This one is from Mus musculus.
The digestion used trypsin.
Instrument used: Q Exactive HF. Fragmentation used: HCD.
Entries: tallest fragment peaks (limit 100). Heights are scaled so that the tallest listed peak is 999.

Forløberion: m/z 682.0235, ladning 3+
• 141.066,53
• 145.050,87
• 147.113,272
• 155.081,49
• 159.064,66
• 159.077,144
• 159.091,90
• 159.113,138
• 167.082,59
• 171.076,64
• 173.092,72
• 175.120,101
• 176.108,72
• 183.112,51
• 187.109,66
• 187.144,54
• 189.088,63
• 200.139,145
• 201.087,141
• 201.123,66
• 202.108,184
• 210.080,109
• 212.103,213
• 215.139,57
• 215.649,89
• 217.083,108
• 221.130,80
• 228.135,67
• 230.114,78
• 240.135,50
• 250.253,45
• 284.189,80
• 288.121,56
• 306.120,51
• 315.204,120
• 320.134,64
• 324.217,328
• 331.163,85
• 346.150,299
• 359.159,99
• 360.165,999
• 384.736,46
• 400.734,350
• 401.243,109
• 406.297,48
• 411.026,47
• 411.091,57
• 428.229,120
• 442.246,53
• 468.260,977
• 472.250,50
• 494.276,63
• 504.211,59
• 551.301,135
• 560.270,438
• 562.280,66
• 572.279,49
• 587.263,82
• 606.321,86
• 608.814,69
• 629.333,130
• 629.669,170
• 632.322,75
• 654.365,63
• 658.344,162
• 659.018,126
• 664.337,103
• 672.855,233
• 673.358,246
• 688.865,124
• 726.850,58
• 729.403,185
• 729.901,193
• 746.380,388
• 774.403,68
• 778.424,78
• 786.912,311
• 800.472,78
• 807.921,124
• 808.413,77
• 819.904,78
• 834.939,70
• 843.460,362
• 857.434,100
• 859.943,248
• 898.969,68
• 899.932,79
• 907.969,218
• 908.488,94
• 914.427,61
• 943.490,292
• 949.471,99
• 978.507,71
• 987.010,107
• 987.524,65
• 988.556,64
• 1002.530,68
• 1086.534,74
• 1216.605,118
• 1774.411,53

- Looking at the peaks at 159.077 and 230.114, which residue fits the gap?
  The gap is 71.037, which matches alanine (A), residue mass 71.037.

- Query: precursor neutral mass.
  2043.049 Da, which is the difference m/z − 1.00728 multiplied by 3.

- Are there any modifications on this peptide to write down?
  Nope.

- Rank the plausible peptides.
  ASAELDIKDVSDERLSPAK (0.99)

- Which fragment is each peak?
  m/z 843.46: y15++
m/z 400.73: y7++
m/z 786.91: y14++
m/z 943.49: b9+
m/z 147.11: y1+
m/z 673.36: y12++ isotope
m/z 672.86: y12++
m/z 907.97: y16++
m/z 212.10: b3-H2O+
m/z 729.90: y13++ isotope
m/z 729.40: y13++
m/z 629.67: y17+++ isotope
m/z 658.34: y18+++
m/z 200.14: y2-H2O+
m/z 159.08: b2+
m/z 551.30: y10++
m/z 629.33: y17+++
m/z 315.20: y3+
m/z 1216.61: y11+
m/z 987.01: y18++
m/z 664.34: y12-NH3++
m/z 949.47: b18++
m/z 359.16: b4+
m/z 331.16: a4+
m/z 587.26: b6+
m/z 230.11: b3+
m/z 800.47: y7+
m/z 978.51: y18-NH3++
m/z 834.94: y15-NH3++
m/z 608.81: y11++
m/z 1002.53: y9+
m/z 898.97: y16-H2O++
m/z 201.12: y2-NH3+
m/z 288.12: int SAE
m/z 141.07: b2-H2O+